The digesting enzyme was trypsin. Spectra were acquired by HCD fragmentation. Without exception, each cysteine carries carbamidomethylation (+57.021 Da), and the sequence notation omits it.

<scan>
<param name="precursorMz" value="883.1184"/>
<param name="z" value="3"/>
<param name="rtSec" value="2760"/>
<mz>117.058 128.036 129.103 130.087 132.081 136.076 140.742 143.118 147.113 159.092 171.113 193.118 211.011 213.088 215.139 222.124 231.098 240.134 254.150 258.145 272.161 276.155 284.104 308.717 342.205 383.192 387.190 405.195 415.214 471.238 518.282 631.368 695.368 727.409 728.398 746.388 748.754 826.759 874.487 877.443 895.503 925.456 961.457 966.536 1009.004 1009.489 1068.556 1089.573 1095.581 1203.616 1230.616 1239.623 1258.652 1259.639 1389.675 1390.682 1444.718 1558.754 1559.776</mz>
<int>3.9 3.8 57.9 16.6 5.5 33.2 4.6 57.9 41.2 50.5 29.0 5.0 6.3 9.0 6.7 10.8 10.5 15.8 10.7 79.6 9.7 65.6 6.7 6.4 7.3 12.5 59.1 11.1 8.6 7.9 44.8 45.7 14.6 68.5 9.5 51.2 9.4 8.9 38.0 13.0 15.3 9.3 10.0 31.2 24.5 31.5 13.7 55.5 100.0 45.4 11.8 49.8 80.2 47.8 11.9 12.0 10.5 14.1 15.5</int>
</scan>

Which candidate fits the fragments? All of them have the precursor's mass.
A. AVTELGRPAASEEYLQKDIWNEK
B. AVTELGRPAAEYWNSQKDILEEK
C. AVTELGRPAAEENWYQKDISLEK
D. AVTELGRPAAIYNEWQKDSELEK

B (AVTELGRPAAEYWNSQKDILEEK). Matched b and y ion counts: 7 for A, 21 for B, 8 for C and 8 for D.

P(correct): 99%
Peaks accounted for:
129.103: y1-H2O
130.087: y1-NH3
136.076: imm(Y)
143.118: a2
147.113: y1
159.092: imm(W)
171.113: b2
213.088: int(TE-H2O)
231.098: int(TE)
240.134: int(PAA)
254.150: b3-H2O
258.145: y2-H2O
272.161: b3
276.155: y2
383.192: b4-H2O
387.190: y3-H2O
405.195: y3
518.282: y4
631.368: y5
695.368: y11 2+
727.409: b7
746.388: y6
874.487: y7
877.443: prec-NH3 3+
895.503: b9
966.536: b10
1009.004: b18 2+
1089.573: y9
1095.581: b11
1203.616: y10
1230.616: y21-NH3 2+
1258.652: b12
1389.675: y11
1390.682: y11 M+1
1444.718: b13
1558.754: b14